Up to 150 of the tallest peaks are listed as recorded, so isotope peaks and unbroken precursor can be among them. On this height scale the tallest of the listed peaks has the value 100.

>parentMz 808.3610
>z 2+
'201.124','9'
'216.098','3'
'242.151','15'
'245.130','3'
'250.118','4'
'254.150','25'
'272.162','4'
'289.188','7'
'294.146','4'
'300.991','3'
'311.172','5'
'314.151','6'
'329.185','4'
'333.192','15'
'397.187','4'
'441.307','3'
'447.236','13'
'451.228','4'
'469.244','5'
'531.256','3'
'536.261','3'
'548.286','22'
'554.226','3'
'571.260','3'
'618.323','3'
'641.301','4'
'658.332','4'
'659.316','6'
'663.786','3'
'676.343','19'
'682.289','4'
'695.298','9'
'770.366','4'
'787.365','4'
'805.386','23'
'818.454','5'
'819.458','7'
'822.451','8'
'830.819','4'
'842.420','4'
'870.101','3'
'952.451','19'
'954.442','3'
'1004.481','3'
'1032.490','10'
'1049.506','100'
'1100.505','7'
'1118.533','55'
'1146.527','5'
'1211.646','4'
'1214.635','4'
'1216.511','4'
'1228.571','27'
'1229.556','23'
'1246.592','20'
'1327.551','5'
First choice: ASLQS(+79.97)PFEQTNWK
How sure: 99%
Competing matches: none found
Modifications: phosphorylation on S5 | Molecular formula: C69H103N18O25P | Error: -0.3 ppm | Cleavages seen: 9 of 12 | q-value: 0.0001 | Organism: Homo sapiens
Assigned peaks:
ion	m/z
y2	333.192
y3	447.236
y4	548.286
y5	676.343
y6	805.386
y7	952.451
y8	1049.506
y9	1216.511
b3	272.162
y4-NH3	531.256
y5-H2O	658.332
y5-NH3	659.316
y8-NH3	1032.490
y9-H3PO4	1118.533
y10-H3PO4	1246.592
y10-NH3	1327.551
y10-H2O^2	663.786
b3-H2O	254.150
b5-H3PO4	469.244
SL internal	201.124
TN internal	216.098
LQ internal	242.151
PF internal	245.130
SLQ-H2O internal	311.172
SLQ internal	329.185

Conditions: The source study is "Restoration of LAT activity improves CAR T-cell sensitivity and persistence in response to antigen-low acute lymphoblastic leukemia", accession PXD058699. Sampled organism(s): Homo sapiens. Protein cleavage by trypsin. Instrument of acquisition: Q Exactive HF-X. Note that fragments of known charge are reported as if singly charged.